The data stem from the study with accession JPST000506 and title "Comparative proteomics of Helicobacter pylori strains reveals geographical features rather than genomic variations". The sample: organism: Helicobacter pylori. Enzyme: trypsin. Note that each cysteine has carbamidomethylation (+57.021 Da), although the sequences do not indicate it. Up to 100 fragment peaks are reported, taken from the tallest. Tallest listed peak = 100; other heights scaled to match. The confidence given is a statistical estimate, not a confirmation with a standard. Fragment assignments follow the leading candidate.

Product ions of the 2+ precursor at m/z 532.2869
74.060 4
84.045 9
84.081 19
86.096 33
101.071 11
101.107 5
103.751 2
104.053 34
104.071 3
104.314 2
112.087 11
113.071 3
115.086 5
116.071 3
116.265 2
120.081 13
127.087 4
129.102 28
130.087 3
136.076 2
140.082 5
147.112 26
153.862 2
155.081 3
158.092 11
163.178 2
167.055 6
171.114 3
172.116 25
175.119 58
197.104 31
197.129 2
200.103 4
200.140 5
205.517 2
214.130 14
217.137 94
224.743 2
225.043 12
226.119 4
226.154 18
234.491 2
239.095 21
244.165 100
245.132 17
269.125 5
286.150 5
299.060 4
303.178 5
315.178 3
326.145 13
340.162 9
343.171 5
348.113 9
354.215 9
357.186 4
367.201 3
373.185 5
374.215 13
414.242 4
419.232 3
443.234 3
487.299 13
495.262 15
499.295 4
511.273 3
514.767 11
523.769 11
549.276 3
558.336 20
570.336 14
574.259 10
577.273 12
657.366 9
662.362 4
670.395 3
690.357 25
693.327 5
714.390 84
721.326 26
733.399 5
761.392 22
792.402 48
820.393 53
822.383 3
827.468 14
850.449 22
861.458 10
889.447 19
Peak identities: 175.12 = y1 +R; 303.18 = y2 +Q; 374.22 = y3 +A; 487.30 = y4 +L; 558.34 = y5 +A; 850.45 = y7 +EY; 214.13 = b2 +GR; 343.17 = b3 +E; 577.27 = b5 +YA; 690.36 = b6 +L; 761.39 = b7 +A; 889.45 = b8 +Q; 158.09 = y1-NH3; 286.15 = y2-NH3; 357.19 = y3-NH3; 495.26 = y8-NH3 2+; 197.10 = b2-NH3; 326.15 = b3-NH3; 315.18 = a3; 549.28 = a5; 662.36 = a6; 733.40 = a7; 861.46 = a8; 523.77 = p-NH3 2+; 419.23 = int. YALA; 84.05 = imm(E-H2O); 86.10 = imm(L/I); 101.07 = imm(Q); 112.09 = imm(R-NH3); 136.08 = imm(Y)
Hits:
  GREYALAQR - confident
Modifications: none
Formula: C45H74N16O14
Calculated monoisotopic mass: 1062.5570 Da
Cleavages seen: 7 of 8
Observed mass: 1062.559 Da